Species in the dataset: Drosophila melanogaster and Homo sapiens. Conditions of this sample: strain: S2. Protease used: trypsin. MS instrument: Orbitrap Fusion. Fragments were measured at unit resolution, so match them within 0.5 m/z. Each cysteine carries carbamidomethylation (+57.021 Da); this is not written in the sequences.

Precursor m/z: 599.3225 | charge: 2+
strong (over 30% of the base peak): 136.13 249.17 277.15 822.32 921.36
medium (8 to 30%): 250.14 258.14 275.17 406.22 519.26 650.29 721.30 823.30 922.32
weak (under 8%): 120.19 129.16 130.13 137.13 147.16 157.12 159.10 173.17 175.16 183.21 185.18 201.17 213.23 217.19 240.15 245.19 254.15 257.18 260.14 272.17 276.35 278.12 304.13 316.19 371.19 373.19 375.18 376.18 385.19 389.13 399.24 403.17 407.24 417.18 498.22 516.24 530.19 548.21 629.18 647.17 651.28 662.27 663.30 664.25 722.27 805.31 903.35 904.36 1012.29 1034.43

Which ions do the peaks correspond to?
147.16 (y1 +K), 275.17 (y2 +Q), 406.22 (y3 +M), 519.26 (y4 +I), 650.29 (y5 +M), 721.30 (y6 +A), 822.32 (y7 +T), 921.36 (y8 +V), 277.15 (b2 +YI), 376.18 (b3 +V), 548.21 (b5 +TA), 129.16 (y1-H2O), 257.18 (y2-H2O), 258.14 (y2-NH3), 389.13 (y3-NH3), 903.35 (y8-H2O), 530.19 (b5-H2O), 249.17 (a2), 407.24 (y3 13C), 722.27 (y6 13C), 823.30 (y7 13C), 922.32 (y8 13C)

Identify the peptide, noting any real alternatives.
YIVTAMIMQK - confident

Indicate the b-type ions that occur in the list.
b2, b3 and b5.

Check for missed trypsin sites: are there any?
No missed cleavages.

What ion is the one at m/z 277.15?
What appears at m/z 277.15 is b2, namely the first 2 residues (YI), charge 1+.